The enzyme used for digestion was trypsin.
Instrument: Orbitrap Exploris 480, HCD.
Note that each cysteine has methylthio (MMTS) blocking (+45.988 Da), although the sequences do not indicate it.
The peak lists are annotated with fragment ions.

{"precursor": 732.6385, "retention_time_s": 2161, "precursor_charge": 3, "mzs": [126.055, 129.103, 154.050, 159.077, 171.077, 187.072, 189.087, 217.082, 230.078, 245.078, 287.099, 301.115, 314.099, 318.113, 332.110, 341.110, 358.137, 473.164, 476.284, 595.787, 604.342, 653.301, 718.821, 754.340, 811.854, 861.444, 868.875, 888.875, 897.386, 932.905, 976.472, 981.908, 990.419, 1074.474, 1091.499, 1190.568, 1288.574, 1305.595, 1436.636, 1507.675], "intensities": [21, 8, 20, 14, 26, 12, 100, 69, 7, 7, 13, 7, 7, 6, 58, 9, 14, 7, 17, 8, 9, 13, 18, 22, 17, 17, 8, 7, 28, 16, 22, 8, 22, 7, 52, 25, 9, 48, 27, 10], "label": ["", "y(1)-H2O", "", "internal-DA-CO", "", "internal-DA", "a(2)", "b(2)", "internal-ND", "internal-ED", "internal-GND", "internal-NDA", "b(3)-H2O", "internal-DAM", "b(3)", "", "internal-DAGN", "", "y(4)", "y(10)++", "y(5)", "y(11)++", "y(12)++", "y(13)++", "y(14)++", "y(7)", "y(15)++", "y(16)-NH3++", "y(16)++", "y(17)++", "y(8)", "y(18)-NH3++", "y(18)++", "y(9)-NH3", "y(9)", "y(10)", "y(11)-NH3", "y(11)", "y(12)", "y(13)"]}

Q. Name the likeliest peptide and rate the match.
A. SEDAGNDAMDVDDEQQSNKK (prob. 99%)

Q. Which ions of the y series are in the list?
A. y4, y5, y7, y8, y9, y10, y11, y12, y13, y14, y15, y16, y17 and y18.